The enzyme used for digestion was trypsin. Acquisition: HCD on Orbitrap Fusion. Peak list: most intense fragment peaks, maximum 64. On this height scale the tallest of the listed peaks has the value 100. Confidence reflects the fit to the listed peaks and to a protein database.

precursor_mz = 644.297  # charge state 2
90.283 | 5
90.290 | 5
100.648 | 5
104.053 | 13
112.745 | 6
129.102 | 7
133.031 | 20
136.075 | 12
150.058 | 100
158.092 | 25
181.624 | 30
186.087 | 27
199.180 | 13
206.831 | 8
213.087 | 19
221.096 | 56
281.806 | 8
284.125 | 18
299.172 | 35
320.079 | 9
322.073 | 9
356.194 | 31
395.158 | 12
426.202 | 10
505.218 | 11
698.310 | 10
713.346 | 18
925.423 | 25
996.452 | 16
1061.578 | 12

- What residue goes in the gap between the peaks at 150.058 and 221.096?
  Difference 71.038, in line with alanine (A) (residue mass 71.037).

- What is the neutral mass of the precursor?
  The calculation (m/z − 1.00728) × 2 returns 1286.579 Da.

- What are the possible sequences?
  * NALGIDEPDAAAM (prob. 0.99)

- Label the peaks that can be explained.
  imm M 104.053, y(1) 150.058, a(2) 158.092, b(2) 186.087, int. PD 213.087, y(2) 221.096, int. PDA 284.125, b(3) 299.172, b(4) 356.194, b(7) 713.346, b(9) 925.423, b(10) 996.452

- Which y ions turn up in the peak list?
  y1 and y2.

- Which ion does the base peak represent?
  The ion at m/z 150.058 is y(1), corresponding to the last residue (M), charge 1+.

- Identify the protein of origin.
  Protein TIC110, chloroplastic (TIC110, Q8LPR9), residues 221 to 233 (shared; other genes: 3).